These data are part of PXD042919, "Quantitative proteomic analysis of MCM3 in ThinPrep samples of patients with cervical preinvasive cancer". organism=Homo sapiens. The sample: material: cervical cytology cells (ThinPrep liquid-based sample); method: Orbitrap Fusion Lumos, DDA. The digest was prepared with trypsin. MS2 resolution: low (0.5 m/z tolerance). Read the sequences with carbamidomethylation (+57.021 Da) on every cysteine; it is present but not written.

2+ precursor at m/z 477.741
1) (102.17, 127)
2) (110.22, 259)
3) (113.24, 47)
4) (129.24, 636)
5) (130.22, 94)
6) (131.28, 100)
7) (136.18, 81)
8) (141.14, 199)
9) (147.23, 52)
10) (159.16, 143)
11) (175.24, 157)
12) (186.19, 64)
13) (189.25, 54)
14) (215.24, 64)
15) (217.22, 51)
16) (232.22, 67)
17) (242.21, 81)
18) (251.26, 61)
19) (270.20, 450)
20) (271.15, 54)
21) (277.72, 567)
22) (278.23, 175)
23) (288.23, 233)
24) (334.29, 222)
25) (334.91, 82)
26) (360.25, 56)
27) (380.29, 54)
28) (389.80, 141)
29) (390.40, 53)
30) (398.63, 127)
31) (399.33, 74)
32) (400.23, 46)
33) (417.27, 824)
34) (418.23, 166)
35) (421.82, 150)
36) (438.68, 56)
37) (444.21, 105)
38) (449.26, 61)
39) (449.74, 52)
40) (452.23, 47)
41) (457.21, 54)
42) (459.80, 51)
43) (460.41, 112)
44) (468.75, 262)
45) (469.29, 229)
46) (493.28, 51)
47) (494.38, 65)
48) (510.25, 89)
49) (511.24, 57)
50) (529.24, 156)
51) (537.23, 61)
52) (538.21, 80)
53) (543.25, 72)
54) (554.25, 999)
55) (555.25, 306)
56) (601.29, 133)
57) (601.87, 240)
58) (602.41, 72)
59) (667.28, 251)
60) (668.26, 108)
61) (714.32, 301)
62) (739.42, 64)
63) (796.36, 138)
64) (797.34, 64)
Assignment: GTEIHGQGR [very high]
Mods: none
Elemental formula: C38H63N15O14
Calculated monoisotopic mass: 953.4679 Da
Bond coverage: 8 of 8
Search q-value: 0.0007
Protein: Cornulin (CRNN, Q9UBG3)
Protein positions: 327-335
Measured neutral mass: 953.467 Da
Stretches of unproven order: none
Peak annotations:
1) (102.17, 127) (n/a)
2) (110.22, 259) (imm(H))
3) (113.24, 47) (n/a)
4) (129.24, 636) (n/a)
5) (130.22, 94) (n/a)
6) (131.28, 100) (a2)
7) (136.18, 81) (n/a)
8) (141.14, 199) (b2-18)
9) (147.23, 52) (n/a)
10) (159.16, 143) (b2)
11) (175.24, 157) (y1)
12) (186.19, 64) (n/a)
13) (189.25, 54) (n/a)
14) (215.24, 64) (y2-17)
15) (217.22, 51) (n/a)
16) (232.22, 67) (y2)
17) (242.21, 81) (n/a)
18) (251.26, 61) (n/a)
19) (270.20, 450) (b3-18)
20) (271.15, 54) (n/a)
21) (277.72, 567) (y5^2)
22) (278.23, 175) (n/a)
23) (288.23, 233) (b3)
24) (334.29, 222) (y6^2)
25) (334.91, 82) (n/a)
26) (360.25, 56) (y3)
27) (380.29, 54) (n/a)
28) (389.80, 141) (n/a)
29) (390.40, 53) (n/a)
30) (398.63, 127) (n/a)
31) (399.33, 74) (n/a)
32) (400.23, 46) (n/a)
33) (417.27, 824) (y4)
34) (418.23, 166) (y4 13C)
35) (421.82, 150) (n/a)
36) (438.68, 56) (n/a)
37) (444.21, 105) (n/a)
38) (449.26, 61) (y8^2)
39) (449.74, 52) (n/a)
40) (452.23, 47) (n/a)
41) (457.21, 54) (n/a)
42) (459.80, 51) (n/a)
43) (460.41, 112) (n/a)
44) (468.75, 262) (p-18^2)
45) (469.29, 229) (n/a)
46) (493.28, 51) (n/a)
47) (494.38, 65) (n/a)
48) (510.25, 89) (n/a)
49) (511.24, 57) (n/a)
50) (529.24, 156) (n/a)
51) (537.23, 61) (y5-17)
52) (538.21, 80) (b5)
53) (543.25, 72) (n/a)
54) (554.25, 999) (y5)
55) (555.25, 306) (y5 13C)
56) (601.29, 133) (n/a)
57) (601.87, 240) (n/a)
58) (602.41, 72) (n/a)
59) (667.28, 251) (y6)
60) (668.26, 108) (y6 13C)
61) (714.32, 301) (n/a)
62) (739.42, 64) (n/a)
63) (796.36, 138) (y7)
64) (797.34, 64) (y7 13C)